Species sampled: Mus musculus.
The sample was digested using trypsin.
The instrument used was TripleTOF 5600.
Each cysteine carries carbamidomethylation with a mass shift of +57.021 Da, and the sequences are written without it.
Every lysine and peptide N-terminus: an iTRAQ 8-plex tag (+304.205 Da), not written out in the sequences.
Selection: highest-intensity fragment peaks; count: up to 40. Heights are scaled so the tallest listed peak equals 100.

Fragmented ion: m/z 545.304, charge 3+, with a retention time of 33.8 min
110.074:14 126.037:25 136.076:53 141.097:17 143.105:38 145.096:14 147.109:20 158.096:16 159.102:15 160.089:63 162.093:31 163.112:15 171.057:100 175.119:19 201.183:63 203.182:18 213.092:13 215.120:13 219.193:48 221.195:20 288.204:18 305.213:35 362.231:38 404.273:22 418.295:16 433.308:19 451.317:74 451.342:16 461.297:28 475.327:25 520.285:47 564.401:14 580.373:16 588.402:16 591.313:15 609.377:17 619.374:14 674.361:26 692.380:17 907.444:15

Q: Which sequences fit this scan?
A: LGIYEDMGK
P(correct): 90%
Alternatives: -

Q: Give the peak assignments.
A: {"451.317": "y1", "418.295": "b1", "475.327": "b2", "588.402": "b3", "433.308": "y1-H2O", "136.076": "Y immonium", "305.213": "cleaved tag"}

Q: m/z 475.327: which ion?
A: m/z 475.327 represents b2, namely the first 2 residues (LG), charge 1+.

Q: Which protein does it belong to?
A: Alpha-N-acetylgalactosaminidase (Naga, Q9QWR8), residues 116 to 124.

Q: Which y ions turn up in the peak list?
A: y1.

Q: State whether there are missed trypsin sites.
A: No.